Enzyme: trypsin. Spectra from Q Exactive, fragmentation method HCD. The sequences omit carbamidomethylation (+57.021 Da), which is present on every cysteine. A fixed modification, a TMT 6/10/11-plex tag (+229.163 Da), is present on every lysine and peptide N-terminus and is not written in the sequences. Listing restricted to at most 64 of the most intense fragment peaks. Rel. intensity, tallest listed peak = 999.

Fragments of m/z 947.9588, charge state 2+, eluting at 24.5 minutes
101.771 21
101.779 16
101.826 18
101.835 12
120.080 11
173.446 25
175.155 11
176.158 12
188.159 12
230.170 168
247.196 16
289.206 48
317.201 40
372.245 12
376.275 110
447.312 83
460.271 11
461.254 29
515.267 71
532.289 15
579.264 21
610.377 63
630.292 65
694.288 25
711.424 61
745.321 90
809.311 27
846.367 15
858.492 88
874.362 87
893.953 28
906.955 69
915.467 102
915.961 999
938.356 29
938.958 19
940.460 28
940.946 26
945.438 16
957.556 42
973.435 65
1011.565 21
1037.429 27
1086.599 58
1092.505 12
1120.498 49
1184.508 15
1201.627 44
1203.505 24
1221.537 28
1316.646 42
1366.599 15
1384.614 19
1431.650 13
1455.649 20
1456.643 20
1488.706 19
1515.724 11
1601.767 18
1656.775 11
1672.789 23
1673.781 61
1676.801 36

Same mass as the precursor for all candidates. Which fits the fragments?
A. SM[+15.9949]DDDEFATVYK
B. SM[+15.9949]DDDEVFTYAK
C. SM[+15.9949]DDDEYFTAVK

Select B (SM[+15.9949]DDDEVFTYAK). Matched ions (b and y): 10 for A, 16 for B and 10 for C.

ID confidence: very high, 99%
Fragment annotation: 120.080 [immonium F]; 230.170 [tag ion]; 289.206 [a1]; 317.201 [b1]; 376.275 [y1]; 447.312 [y2]; 515.267 [b3-CH4SO]; 579.264 [b3]; 610.377 [y3]; 630.292 [b4-CH4SO]; 694.288 [b4]; 711.424 [y4]; 745.321 [b5-CH4SO]; 809.311 [b5]; 858.492 [y5]; 874.362 [b6-CH4SO]; 915.961 [precursor-CH4SO^2+]; 938.356 [b6]; 938.958 [precursor-H2O^2+]; 957.556 [y6]; 973.435 [b7-CH4SO]; 1037.429 [b7]; 1086.599 [y7]; 1120.498 [b8-CH4SO]; 1184.508 [b8]; 1201.627 [y8]; 1221.537 [b9-CH4SO]; 1316.646 [y9]; 1384.614 [b10-CH4SO]; 1455.649 [b11-CH4SO]; 1456.643 [b11-CH4SO isotope]